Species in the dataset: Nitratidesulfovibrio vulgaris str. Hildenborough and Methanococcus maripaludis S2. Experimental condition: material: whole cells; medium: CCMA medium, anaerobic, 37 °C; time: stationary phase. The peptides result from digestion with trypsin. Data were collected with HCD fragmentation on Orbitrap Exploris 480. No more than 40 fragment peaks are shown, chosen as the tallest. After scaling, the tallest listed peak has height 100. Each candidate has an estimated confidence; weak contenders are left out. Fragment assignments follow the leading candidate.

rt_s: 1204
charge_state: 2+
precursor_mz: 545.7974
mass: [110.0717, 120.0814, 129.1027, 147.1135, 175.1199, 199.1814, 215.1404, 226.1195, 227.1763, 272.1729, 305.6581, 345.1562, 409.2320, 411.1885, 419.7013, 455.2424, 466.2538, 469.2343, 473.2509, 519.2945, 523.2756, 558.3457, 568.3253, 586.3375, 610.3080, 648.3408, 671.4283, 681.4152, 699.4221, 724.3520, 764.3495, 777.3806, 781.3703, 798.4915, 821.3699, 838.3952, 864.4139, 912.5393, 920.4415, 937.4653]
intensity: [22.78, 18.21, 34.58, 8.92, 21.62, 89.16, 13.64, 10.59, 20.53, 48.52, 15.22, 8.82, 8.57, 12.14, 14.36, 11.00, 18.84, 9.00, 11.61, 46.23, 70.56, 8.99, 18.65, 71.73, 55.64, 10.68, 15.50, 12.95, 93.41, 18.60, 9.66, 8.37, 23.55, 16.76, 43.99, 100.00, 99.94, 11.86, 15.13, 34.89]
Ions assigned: F immonium 120.0814 | y1-H2O 129.1027 | y1 147.1135 | a2 199.1814 | b2 227.1763 | y4 519.2945 | y5 648.3408 | y6 777.3806 | y7 864.4139
Best candidate: LISEEPQFK [99%]
Modified residues: none
Molecular formula: C50H79N11O16
Precursor mass error: +8.8 ppm
Species: Methanococcus maripaludis
Observed mass: 1089.580 Da
Residues the ladder does not order: P6-F8
Probable co-eluting peptide: KGWTLIVGGNSGGHPR/3 at m/z 545.97, with y1 175.1199 | y2 272.1729 | y3 409.2320 | y4 466.2538 | b4 473.2509 | y5 523.2756 | b5 586.3375 | y6 610.3080 | b6 699.4221 | y7 724.3520 | y8 781.3703 | b7 798.4915 | y9 838.3952 | b9 912.5393 | y10 937.4653